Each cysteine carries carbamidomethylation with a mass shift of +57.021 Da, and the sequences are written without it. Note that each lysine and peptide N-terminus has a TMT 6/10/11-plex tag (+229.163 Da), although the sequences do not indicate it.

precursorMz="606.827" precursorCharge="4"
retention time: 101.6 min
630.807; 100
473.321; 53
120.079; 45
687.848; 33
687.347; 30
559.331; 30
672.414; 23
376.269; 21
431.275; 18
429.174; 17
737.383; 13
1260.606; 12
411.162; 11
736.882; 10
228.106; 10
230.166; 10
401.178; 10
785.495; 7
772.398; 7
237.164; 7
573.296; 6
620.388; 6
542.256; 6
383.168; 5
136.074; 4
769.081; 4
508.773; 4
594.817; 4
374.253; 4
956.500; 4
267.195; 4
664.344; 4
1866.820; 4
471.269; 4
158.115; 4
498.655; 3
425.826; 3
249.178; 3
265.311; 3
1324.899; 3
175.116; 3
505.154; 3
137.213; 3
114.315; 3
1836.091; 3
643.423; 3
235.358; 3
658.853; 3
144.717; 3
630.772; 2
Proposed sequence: ERITSEAEDLVANFFPK
Posterior probability: 99%
Molecular formula: C104[13C]8H176N24[15N]2O33
Monoisotopic mass: 2423.3102 Da
Intensity explained: 61%
Backbone bonds with an ion: 9 of 16
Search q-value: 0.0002
Protein: Proteasome activator complex subunit 3 (Psme3, P61290)
Location: 20-36
Measured neutral mass: 2423.279 Da
Matched peaks: 376.269 y1, 473.321 y2, 237.164 y2^2, 620.388 y3, 508.773 b7^2, 573.296 b8^2, 1260.606 b9, 630.807 b9^2, 687.347 b10^2, 736.882 b11^2, 772.398 b12^2, 120.079 F immonium, 230.166 tag ion, 687.848 b10^2 isotope, 737.383 b11^2 isotope

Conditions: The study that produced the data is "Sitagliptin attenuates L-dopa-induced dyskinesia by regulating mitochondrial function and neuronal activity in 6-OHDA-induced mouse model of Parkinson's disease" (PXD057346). Source organism: Mus musculus. Sample details: run type: fraction series; material: striatum; mixed conditions: vehicle + L-dopa and sitagliptin + L-dopa; fraction: fraction 07. Digestion was done with trypsin. The mass spectrometer used was Orbitrap Exploris 240, with HCD as the fragmentation method.